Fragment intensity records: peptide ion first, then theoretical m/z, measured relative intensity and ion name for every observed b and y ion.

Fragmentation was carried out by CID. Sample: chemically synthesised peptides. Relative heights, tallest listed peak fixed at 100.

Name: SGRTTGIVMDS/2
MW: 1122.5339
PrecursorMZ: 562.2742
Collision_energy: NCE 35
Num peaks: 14
221.077 8 y2
352.117 15 y3
386.719 10 b8 2+
402.210 2 b4
451.186 16 y4
452.239 22 b9 2+
503.257 3 b5
509.753 100 b10 2+
518.758 2 y10 2+
621.291 1 y6
673.363 47 b7
772.431 58 b8
903.472 29 b9
1018.499 1 b10

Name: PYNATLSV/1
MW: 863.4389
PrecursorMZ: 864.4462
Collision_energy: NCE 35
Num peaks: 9
375.166 4 b3
419.250 3 y4
446.203 33 b4
490.287 4 y5
547.251 11 b5
604.330 2 y6
660.335 72 b6
747.367 100 b7
767.393 1 y7

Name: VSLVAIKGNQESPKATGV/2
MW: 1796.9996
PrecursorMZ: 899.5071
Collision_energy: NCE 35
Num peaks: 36
300.192 7 b3
399.260 6 b4
470.297 15 b5
475.287 7 y5
515.762 1 y10 2+
570.325 2 b11 2+
572.340 51 y6
583.381 24 b6
608.320 6 y12 2+
613.841 3 b12 2+
659.372 29 y7
664.862 8 y13 2+
700.381 14 y14 2+
711.476 6 b7
726.414 4 b14 2+
749.915 7 y15 2+
761.933 42 b15 2+
768.498 9 b8
788.415 8 y8
806.457 13 y16 2+
812.457 36 b16 2+
840.968 7 b17 2+
849.973 22 y17 2+
882.541 16 b9
916.473 2 y9
1010.599 10 b10
1030.516 10 y10
1087.538 100 y11
1139.642 25 b11
1215.633 57 y12
1226.674 44 b12
1323.727 2 b13
1328.717 19 y13
1399.754 24 y14
1451.822 5 b14
1498.822 2 y15

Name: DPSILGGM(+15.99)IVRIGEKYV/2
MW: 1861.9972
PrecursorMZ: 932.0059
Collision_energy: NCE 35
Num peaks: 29
409.245 3 y3
413.203 2 b4
526.287 6 b5
583.309 3 b6
595.309 4 y5
640.330 1 b7
669.366 2 y12 2+
708.393 4 y6
725.908 5 y13 2+
727.887 4 b14 2+
782.450 4 y14 2+
787.365 3 b8
791.935 4 b15 2+
825.966 4 y15 2+
864.494 23 y7
873.466 28 b16 2+
874.492 100 y16 2+
900.450 82 b9
963.562 4 y8
999.518 7 b10
1076.646 3 y9
1155.619 6 b11
1223.682 2 y10
1268.703 6 b12
1280.703 4 y11
1325.725 2 b13
1337.725 13 y12
1450.809 7 y13
1454.767 5 b14

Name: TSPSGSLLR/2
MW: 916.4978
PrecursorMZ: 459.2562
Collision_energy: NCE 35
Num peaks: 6
189.087 5 b2
365.216 100 y7 2+
408.732 1 y8 2+
545.341 2 y5
632.373 1 y6
729.425 16 y7

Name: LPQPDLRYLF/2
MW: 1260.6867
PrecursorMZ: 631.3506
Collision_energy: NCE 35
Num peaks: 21
211.144 3 b2
279.170 1 y2
339.203 6 b3
436.255 2 b4
442.234 2 y3
462.253 2 y7 2+
492.269 9 b8 2+
526.282 3 y8 2+
548.811 22 b9 2+
551.282 11 b5
574.809 65 y9 2+
598.335 5 y4
664.366 1 b6
711.419 26 y5
820.468 4 b7
826.446 5 y6
923.499 100 y7
983.531 3 b8
1051.557 15 y8
1096.615 3 b9
1148.610 2 y9